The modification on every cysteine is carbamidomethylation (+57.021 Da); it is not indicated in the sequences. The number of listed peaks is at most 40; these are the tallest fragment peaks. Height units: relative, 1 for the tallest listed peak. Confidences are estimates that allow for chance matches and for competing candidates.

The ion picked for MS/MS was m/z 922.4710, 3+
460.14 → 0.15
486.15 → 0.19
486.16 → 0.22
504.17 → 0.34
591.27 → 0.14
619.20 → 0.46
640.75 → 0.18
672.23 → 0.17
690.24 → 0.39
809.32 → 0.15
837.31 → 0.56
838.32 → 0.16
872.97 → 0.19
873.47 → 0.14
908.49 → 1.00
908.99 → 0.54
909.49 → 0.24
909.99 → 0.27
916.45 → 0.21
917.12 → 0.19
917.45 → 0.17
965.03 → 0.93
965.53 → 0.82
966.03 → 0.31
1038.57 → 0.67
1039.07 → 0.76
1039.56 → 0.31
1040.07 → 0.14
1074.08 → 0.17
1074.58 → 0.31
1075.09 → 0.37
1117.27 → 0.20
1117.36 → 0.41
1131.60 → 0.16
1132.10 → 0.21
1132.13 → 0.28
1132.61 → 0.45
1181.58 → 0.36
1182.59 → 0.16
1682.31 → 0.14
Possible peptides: {"SGETEDAFIADLAVGTAAGQIKTGSLSR": "90%"}
Formula: C117H193N33O44 | Calculated monoisotopic mass: 2764.3879 Da | Precursor mass error: +1.2 ppm | Matched intensity: 47% | Source protein: phosphopyruvate hydratase (eno02, Q9LEK7) | Position in protein: 374-401 | Measured neutral mass: 2764.391 Da | Residues whose order the peaks leave open: S1-E5, D11-R28
Peaks accounted for:
460.14 → 0.15 none
486.15 → 0.19 none
486.16 → 0.22 b5-H2O+
504.17 → 0.34 b5+
591.27 → 0.14 a6+
619.20 → 0.46 b6+
640.75 → 0.18 none
672.23 → 0.17 b7-H2O+
690.24 → 0.39 b7+
809.32 → 0.15 a8+
837.31 → 0.56 b8+
838.32 → 0.16 b8+ isotope
872.97 → 0.19 y18++
873.47 → 0.14 none
908.49 → 1.00 y19++
908.99 → 0.54 none
909.49 → 0.24 none
909.99 → 0.27 none
916.45 → 0.21 precursor-H2O+++
917.12 → 0.19 none
917.45 → 0.17 none
965.03 → 0.93 y20++
965.53 → 0.82 none
966.03 → 0.31 none
1038.57 → 0.67 none
1039.07 → 0.76 y21++
1039.56 → 0.31 none
1040.07 → 0.14 none
1074.08 → 0.17 none
1074.58 → 0.31 y22++
1075.09 → 0.37 none
1117.27 → 0.20 none
1117.36 → 0.41 none
1131.60 → 0.16 none
1132.10 → 0.21 y23++
1132.13 → 0.28 none
1132.61 → 0.45 none
1181.58 → 0.36 none
1182.59 → 0.16 none
1682.31 → 0.14 none

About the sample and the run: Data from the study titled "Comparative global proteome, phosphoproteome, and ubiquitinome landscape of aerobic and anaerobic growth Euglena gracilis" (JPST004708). Organism of origin: Euglena gracilis. Guanidine lysis, reduction/alkylation, methanol/chloroform precipitation, Trypsin/Lys-C digestion; K-epsilon-GG peptide immunoaffinity enrichment; nanoElute 2 LC with timsTOF HT, 60 min DDA, FragPipe search. Protease for the digest: trypsin. Fragment m/z values are accurate only to about 0.5.